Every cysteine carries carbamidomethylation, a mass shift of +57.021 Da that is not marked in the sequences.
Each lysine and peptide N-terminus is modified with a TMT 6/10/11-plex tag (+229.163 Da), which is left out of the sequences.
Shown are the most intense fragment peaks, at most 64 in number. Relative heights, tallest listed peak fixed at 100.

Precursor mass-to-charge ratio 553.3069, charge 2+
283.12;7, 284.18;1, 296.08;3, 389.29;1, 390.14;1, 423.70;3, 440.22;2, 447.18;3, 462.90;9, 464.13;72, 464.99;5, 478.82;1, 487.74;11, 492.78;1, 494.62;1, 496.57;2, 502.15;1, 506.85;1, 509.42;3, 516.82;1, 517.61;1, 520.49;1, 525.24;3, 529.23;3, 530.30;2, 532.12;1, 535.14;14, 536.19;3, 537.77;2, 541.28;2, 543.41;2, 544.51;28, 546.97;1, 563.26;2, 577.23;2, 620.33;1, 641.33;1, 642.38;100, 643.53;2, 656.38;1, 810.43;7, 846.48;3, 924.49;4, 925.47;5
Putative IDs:
#1 EGIIPANY (prob. 0.95)
Modified residues: only the fixed ones; Formula: C48[13C]4H81N10[15N]O15; Precursor error: -2.3 ppm; Explained intensity: 71%; Bonds covered: 4 of 7; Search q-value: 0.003; Taxon: Rattus norvegicus; Specificity: one end was not made by the enzyme
Ions assigned: 296.08: y2, 447.18: y4-NH3, 464.13: y4, 464.99: y4 isotope, 529.23: b3, 544.51: precursor-H2O 2+, 577.23: y5, 642.38: b4, 643.53: b4 isotope, 810.43: b6, 924.49: b7

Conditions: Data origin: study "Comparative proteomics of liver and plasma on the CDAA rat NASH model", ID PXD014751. The sample was sourced from Rattus norvegicus. Conditions of this sample: strain: Han Wistar (RjHan:WI); time: 12 weeks on diet; diet: CDAA and CSAA animals mixed in one TMT plex. The sample was digested using trypsin. For these measurements the instrument was Orbitrap Fusion Lumos and fragmentation was done by CID. Fragment m/z values are accurate only to about 0.5.